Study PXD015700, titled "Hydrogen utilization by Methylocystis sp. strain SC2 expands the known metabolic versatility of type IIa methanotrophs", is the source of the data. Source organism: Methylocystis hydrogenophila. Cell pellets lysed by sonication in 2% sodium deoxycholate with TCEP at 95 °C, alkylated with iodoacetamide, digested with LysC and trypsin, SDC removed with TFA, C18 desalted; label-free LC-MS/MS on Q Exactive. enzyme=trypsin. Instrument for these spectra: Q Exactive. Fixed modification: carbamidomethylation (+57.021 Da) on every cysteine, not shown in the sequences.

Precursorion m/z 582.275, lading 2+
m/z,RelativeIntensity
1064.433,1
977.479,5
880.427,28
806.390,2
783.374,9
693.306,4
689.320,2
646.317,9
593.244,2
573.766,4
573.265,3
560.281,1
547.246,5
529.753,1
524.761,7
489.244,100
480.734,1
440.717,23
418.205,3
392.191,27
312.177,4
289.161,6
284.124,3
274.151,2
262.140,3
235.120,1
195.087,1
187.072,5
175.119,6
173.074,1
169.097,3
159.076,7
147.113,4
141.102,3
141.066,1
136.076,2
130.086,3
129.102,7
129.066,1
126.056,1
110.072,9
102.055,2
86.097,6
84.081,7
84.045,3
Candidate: DAPPHVEENR (confident, 99%)
PTMs: none; Molecular formula: C48H74N16O18; Calculated monoisotopic mass: 1162.5367 Da; Matched intensity: 84%; Precursor neutral mass: 1162.535 Da; Residues the ladder does not order: none
What each peak is: 489.244 = y8++, 880.427 = y7+, 392.191 = y6++, 440.717 = y7++, 646.317 = y5+, 783.374 = y6+, 110.072 = imm(H), 159.076 = a2+, 524.761 = y9++, 175.119 = y1+, 289.161 = y2+, 187.072 = b2+, 547.246 = y4+, 977.479 = y8+, 573.766 = precursor-NH3++, 573.265 = precursor-H2O++, 141.102 = AP-CO internal, 84.045 = imm(E-H2O), 169.097 = AP internal, 284.124 = b3+, 418.205 = y3+, 102.055 = imm(E), 689.320 = PPHVEE internal, 235.120 = PH internal, 560.281 = PPHVE internal, 480.734 = y8-NH3++